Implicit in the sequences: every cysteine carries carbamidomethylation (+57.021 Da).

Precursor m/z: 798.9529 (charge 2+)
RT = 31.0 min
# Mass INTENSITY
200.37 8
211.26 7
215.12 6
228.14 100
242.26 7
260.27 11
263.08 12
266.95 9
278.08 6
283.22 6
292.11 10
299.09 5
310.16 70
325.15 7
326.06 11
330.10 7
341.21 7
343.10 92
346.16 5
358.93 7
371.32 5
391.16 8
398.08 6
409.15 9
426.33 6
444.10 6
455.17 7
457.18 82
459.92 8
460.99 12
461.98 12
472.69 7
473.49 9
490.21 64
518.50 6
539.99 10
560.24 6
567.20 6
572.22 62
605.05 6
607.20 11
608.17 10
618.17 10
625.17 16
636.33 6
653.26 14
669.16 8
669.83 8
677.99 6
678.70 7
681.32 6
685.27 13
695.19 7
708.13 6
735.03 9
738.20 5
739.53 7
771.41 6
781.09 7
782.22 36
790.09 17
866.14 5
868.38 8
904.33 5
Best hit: KLGLSTEHIGTAELK
ID confidence: 99%
Modified residues: none; Precursor mass error: +1.9 ppm; Backbone bonds with an ion: 5 of 14; Protein: Uncharacterized protein YdcI (ydcI, O31489); Residues: 577-591; Neutral mass: 1595.891 Da
Interpreted peaks: 490.21 [b9++ or y9-H2O++] | 790.09 [precursor-H2O++] | 260.27 [y2+] | 618.17 [y6+] | 735.03 [y14++] | 868.38 [y8+] | 299.09 [b3+] | 371.32 [y3-H2O+]

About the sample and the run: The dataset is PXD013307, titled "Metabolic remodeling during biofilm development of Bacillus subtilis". The sample derives from Bacillus subtilis subsp. subtilis NCIB 3610 = ATCC 6051 = DSM 10. Time-resolved study of metabolic remodeling during pellicle biofilm development in Bacillus subtilis, combining metabolomics, transcriptomics and proteomics. Biofilm cells were sampled at time points from 8 to 32 hours of growth; these runs are proteomic analyses of late biofilm time points. Conditions of this sample: strain: NCIB 3610; material: pellicle biofilm cells; time: 28 h. Cleaved with trypsin. The method of fragmentation was HCD. Fragments were measured at unit resolution, so match them within 0.5 m/z.